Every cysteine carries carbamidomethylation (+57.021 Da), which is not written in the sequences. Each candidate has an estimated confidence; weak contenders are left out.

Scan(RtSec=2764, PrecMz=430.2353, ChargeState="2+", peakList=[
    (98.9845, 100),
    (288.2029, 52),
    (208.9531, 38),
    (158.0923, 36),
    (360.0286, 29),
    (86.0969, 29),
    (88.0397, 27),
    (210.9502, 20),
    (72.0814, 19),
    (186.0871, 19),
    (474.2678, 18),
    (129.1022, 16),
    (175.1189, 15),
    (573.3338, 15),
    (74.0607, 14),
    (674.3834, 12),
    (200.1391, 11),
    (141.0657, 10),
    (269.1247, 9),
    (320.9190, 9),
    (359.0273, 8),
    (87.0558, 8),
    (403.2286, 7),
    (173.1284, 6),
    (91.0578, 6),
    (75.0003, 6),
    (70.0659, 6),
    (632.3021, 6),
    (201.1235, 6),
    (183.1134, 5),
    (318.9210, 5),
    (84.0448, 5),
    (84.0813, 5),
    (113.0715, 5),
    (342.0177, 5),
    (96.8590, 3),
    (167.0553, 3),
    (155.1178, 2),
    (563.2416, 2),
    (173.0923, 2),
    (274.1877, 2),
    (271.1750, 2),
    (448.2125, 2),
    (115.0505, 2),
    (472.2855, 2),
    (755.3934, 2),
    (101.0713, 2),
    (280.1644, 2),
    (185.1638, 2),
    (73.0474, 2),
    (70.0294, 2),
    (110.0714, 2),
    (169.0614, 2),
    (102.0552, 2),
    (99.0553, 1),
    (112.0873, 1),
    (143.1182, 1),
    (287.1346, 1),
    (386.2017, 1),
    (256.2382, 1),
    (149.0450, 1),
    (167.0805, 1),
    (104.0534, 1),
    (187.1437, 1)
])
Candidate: NATVADLR
Confidence in the match: 99%
Modifications: none | Calculated mass: 858.4559 Da | Intensity explained: 45% | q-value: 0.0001 | Order not shown by the fragments: N1-A2
Peak identities: 175.1189 (y1) | 288.2029 (y2) | 403.2286 (y3) | 474.2678 (y4) | 573.3338 (y5) | 674.3834 (y6) | 186.0871 (b2) | 287.1346 (b3) | 386.2017 (b4) | 271.1750 (y2-NH3) | 169.0614 (b2-NH3) | 269.1247 (b3-H2O) | 87.0558 (a1) | 158.0923 (a2) | 72.0814 (Imm-V) | 74.0607 (Imm-T) | 86.0969 (Imm-L/I) | 88.0397 (Imm-D) | 112.0873 (Imm-R-NH3)

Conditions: This sample is of Arabidopsis thaliana origin. Sample conditions: strain: Col-0; material: flower buds. The enzyme used for digestion was trypsin. Run on Q Exactive.